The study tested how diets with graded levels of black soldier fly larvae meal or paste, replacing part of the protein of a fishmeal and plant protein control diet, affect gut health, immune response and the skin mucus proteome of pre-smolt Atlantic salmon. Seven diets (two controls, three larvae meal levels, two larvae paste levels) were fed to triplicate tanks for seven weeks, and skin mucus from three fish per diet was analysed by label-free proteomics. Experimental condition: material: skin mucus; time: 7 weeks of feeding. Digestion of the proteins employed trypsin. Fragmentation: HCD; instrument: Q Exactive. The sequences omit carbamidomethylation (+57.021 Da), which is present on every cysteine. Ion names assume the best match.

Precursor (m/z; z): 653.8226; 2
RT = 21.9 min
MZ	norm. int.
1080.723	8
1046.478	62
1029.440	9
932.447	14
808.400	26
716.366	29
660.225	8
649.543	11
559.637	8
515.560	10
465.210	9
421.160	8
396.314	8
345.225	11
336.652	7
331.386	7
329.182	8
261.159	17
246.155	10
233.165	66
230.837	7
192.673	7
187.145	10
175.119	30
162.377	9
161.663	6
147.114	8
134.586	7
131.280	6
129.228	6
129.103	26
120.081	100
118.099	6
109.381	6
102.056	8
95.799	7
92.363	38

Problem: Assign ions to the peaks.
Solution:
* 120.081 = imm F
* 233.165 = a2
* 1046.478 = y9
* 175.119 = y1
* 716.366 = y6
* 261.159 = b2
* 932.447 = y8
* 345.225 = y3
* 246.155 = y2
* 102.056 = imm E

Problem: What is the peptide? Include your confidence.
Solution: LFNSENQEVAR
Conf.: 99%
Alternatives: -

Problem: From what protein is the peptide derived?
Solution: Plakophilin-3 isoform X1 (LOC106584766, A0A1S3PED2), residues 464 to 474.